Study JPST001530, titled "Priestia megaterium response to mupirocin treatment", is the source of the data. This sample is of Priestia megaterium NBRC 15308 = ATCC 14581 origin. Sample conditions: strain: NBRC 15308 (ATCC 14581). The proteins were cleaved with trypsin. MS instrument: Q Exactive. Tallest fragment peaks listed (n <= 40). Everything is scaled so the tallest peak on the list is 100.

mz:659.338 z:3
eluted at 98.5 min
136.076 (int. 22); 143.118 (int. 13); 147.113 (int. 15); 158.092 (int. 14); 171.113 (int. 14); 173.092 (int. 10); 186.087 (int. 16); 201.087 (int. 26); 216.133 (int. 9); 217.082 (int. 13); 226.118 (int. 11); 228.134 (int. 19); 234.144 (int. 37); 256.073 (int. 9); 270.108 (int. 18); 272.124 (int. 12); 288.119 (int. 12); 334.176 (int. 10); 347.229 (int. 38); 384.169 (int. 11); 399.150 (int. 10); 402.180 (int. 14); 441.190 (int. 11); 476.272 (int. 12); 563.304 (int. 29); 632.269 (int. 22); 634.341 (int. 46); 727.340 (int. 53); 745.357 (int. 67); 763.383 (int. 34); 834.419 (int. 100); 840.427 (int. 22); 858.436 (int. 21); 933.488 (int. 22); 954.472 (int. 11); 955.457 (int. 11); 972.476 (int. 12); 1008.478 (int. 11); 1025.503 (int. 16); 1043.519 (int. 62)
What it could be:
  (+42.01)-MNKSELVDAVATQAELSK (very likely)
Chemical formula: C83H142N22O31S; Calculated monoisotopic mass: 1974.9932 Da; Backbone bonds with an ion: 6 of 17; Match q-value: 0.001; Protein: DNA-binding protein HU (hup, A0A0B6AQ14); Location: 1-18; Observed mass: 1974.992 Da
Fragment assignments:
- y1, 147.11
- y2-H2O, 216.13
- y2, 234.14
- y3, 347.23
- y4, 476.27
- b5, 632.27
- b6-H2O, 727.34
- b6, 745.36